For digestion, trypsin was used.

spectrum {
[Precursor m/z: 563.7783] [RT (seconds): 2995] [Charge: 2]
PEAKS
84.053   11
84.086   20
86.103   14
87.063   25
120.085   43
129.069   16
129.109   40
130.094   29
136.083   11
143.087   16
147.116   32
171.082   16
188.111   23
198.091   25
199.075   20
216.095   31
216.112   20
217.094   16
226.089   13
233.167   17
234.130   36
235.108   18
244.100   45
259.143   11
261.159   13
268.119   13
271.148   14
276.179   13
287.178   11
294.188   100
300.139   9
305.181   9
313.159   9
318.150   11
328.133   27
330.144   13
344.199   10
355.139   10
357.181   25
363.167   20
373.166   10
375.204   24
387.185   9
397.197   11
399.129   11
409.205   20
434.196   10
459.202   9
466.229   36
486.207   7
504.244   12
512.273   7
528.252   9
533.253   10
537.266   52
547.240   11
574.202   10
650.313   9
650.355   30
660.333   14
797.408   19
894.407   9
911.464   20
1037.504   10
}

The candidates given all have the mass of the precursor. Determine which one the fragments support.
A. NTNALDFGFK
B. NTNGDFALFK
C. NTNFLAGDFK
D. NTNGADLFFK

Option: C; peptide: NTNFLAGDFK. Matched fragment ions of the b and y series: 6 for A, 6 for B, 10 for C and 6 for D.

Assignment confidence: 0.99
Identified fragments:
147.116,y(1)
198.091,b(2)-H2O
199.075,b(2)-NH3
216.095,b(2)
294.188,y(2)
330.144,b(3)
357.181,int LAGD
363.167,int TNF
375.204,int NFL
409.205,y(3)
459.202,b(4)-H2O
466.229,y(4)
537.266,y(5)
650.355,y(6)
797.408,y(7)
894.407,y(8)-NH3
911.464,y(8)